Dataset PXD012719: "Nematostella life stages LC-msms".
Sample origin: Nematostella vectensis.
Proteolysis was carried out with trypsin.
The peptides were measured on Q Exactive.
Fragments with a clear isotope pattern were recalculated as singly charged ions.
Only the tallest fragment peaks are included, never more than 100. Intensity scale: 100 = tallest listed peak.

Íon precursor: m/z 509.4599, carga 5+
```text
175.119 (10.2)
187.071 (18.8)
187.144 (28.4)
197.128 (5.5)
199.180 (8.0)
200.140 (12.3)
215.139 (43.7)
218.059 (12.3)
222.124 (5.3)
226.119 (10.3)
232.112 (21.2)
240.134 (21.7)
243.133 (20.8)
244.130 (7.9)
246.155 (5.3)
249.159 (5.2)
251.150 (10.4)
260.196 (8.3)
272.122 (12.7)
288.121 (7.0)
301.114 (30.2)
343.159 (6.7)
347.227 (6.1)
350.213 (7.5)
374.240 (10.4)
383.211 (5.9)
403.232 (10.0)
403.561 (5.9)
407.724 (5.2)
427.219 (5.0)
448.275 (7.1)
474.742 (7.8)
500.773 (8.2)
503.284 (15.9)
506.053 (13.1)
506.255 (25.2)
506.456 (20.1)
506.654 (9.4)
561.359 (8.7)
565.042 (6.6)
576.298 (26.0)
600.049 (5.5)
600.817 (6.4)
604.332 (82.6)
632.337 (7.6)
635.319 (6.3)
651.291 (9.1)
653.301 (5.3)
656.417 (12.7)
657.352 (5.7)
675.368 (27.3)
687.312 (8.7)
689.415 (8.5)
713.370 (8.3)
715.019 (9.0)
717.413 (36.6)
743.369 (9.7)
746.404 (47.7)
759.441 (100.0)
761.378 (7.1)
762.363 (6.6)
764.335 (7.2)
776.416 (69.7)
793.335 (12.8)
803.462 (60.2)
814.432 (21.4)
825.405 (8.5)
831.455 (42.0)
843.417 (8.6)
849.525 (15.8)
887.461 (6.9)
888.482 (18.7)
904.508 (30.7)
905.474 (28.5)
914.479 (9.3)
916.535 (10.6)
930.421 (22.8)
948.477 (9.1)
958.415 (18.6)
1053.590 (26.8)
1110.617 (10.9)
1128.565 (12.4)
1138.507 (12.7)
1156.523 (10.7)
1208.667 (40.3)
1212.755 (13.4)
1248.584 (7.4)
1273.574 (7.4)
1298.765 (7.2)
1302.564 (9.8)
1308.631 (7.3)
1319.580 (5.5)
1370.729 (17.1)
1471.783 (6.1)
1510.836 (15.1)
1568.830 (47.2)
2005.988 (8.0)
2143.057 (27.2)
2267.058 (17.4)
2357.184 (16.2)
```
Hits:
1. WTIHQDH[Carbamidomethyl]PTYPGHARPFANIK, 65%
2. WTIH[Carbamidomethyl]QDHPTYPGHARPFANIK, 5%
Fragment ions under the best match:
260.20  y2
374.24  y3
383.21  b3-H2O
403.23  y11^3
506.05  precursor-NH3^5
506.26  precursor-NH3^5 isotope
506.46  precursor-NH3^5 2nd isotope
506.65  precursor-NH3^5 3rd isotope
604.33  y11^2
653.30  int. PTYPGH
715.02  y18^3
764.34  b6-NH3
776.42  y14-NH3^2
916.54  y8
958.42  b7-NH3
1053.59  y9
1110.62  y10
1128.57  y19^2
1156.52  b9-NH3
1319.58  b10-NH3
1370.73  y12
1471.78  y13
1568.83  y14
2005.99  y17
2143.06  y18
2267.06  b19-NH3
2357.18  y20